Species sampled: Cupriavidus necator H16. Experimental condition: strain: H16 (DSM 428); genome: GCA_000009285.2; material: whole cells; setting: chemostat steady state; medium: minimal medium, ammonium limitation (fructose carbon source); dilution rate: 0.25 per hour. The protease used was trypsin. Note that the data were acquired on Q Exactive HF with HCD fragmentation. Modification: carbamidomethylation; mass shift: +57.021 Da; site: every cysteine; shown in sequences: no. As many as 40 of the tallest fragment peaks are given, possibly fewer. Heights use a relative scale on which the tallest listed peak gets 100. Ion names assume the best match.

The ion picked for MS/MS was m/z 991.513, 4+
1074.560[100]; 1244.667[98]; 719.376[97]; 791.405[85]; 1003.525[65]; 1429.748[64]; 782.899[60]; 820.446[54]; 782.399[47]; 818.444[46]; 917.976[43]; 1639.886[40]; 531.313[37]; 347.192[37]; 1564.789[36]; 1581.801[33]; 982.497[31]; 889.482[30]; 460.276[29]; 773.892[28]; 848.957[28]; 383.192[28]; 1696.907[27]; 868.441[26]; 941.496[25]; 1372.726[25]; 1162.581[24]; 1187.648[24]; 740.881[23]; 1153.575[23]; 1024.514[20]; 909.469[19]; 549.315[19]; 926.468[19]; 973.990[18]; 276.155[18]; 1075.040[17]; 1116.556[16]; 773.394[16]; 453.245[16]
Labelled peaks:
m/z 276.16: y2 +EK
m/z 347.19: y3 +A
m/z 460.28: y4 +L
m/z 531.31: y5 +A
m/z 719.38: y7 +GM
m/z 818.44: y8 +V
m/z 889.48: y9 +A
m/z 1003.53: y10 +N
m/z 1074.56: y11 +A
m/z 1187.65: y12 +L
m/z 1244.67: y13 +G
m/z 1372.73: y14 +Q
m/z 1429.75: y15 +G
m/z 1639.89: y17 +PL
m/z 820.45: y17++
m/z 1696.91: y18 +G
m/z 848.96: y18++
m/z 549.32: b5
m/z 941.50: b9
m/z 740.88: b14++
m/z 1581.80: b15 +T
m/z 791.41: b15++
m/z 868.44: b17++ +PG
m/z 917.98: b18++ +V
m/z 982.50: b19++ +E
m/z 1162.58: b23++
m/z 1564.79: b15-NH3
m/z 782.40: b15-H2O++
m/z 782.90: b15-NH3++
m/z 909.47: b18-NH3++
m/z 973.99: b19-NH3++
m/z 1024.51: b20-NH3++
m/z 1075.04: b21-NH3++
m/z 1153.58: b23-H2O++
m/z 383.19: int PGVE
m/z 453.25: int PLGQG
Proposed sequence: QLHAVTPGHPEVDVTPGVETTTGPLGQGLANAVGMALAEK
Probability: 0.99
PTMs: none
Formula: C172H280N48O57S
Explained intensity: 95%
Protein: Transketolase, plasmid (cbbTP, P21726)
Location: 98-137
Observed mass: 3962.023 Da
Order taken from the database: Q1-V5, T6-H9, P10-V14, P16-G17, P24-L25, G34-M35, E39-K40